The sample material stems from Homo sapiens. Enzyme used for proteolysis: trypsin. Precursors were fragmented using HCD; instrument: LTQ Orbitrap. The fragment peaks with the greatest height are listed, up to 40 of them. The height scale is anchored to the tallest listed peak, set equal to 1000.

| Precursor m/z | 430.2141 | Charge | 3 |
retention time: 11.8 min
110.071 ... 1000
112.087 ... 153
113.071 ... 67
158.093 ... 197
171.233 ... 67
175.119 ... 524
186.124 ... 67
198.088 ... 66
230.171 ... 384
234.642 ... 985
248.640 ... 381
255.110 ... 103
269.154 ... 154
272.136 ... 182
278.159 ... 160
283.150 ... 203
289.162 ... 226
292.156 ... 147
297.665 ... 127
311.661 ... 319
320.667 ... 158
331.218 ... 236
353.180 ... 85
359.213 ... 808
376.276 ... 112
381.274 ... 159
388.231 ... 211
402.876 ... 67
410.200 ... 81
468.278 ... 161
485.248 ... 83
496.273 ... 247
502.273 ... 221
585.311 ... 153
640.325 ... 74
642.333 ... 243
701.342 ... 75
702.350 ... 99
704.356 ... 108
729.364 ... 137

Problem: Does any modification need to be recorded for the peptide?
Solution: Yes, the following: a TMT 6/10/11-plex tag on the N-terminus and oxidation on M5.

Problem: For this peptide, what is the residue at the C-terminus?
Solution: R (arginine).

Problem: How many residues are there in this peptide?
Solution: Number of residues: 9.

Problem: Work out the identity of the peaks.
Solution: {"y1": 175.119, "y2": 289.162, "y3": 388.231, "y4": 502.273, "b1": 359.213, "b2": 496.273, "b2++": 248.640, "b3++": 292.156, "b4": 640.325, "b4++": 320.667, "y1-NH3": 158.093, "y2-NH3": 272.136, "y4-NH3": 485.248, "y5-CH4SO": 585.311, "y6-CH4SO": 642.333, "y7-CH4SO": 729.364, "b3-H2O++": 283.150, "b4-H2O++": 311.661, "a1": 331.218, "a2": 468.278, "Imm-H": 110.071, "Imm-R-NH3": 112.087, "cleaved tag": 230.171}

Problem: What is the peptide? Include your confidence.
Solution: {"(+229.16)-EHSGM(+15.99)NVNR": "99%"}

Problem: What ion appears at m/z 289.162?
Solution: You are looking at y2 at m/z 289.162, which corresponds to the last 2 residues (NR), charge 1+.

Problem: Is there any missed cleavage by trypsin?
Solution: None were missed.

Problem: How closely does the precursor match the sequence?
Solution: The calculated value is m/z 430.2137, and the resulting error is +0.9 ppm.

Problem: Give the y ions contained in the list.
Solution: y1, y2, y3 and y4.